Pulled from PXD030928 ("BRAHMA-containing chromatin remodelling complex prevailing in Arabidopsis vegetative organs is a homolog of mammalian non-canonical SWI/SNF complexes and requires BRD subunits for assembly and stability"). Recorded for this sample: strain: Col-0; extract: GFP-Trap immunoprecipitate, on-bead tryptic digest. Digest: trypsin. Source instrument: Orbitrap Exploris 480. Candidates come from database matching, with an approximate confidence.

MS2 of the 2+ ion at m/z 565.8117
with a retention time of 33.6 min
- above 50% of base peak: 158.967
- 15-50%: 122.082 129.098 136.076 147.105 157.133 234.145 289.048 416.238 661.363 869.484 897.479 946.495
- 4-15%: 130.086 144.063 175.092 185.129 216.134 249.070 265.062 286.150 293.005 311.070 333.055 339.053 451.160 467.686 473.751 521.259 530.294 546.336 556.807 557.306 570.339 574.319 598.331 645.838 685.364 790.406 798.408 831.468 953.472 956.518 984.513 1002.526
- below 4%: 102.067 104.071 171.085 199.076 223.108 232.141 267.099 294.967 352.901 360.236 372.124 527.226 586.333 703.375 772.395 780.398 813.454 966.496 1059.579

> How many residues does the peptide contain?
Residue count: 11.

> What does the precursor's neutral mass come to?
It is 1129.609 Da, since (m/z − 1.00728) × 2 gives that value.

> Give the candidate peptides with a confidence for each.
ALDTRPGSVSK
ID confidence: 99%
Could also be: none found

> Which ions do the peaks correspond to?
157.13: a2, 416.24: y8^2, 946.50: y9, 234.15: y2, 869.48: a9, 897.48: b9, 557.31: b5, 984.51: b10, 185.13: b2, 798.41: b8, 831.47: y8, 130.09: y1-NH3, 574.32: y6, 530.29: y10^2, 216.13: y2-H2O, 556.81: parent-H2O^2, 473.75: y9^2, 956.52: a10, 780.40: b8-H2O, 966.50: b10-H2O, 1059.58: y10, 813.45: y8-H2O

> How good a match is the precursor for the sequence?
The m/z calculates to 565.8118, so the error is -0.3 ppm.

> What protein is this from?
ATP-dependent helicase BRM (BRM, Q6EVK6), residues 1727 to 1737 (not unique: other genes encoding it, 3).

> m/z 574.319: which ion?
The peak at m/z 574.319 is the ion y6, which here means the last 6 residues (PGSVSK), charge 1+.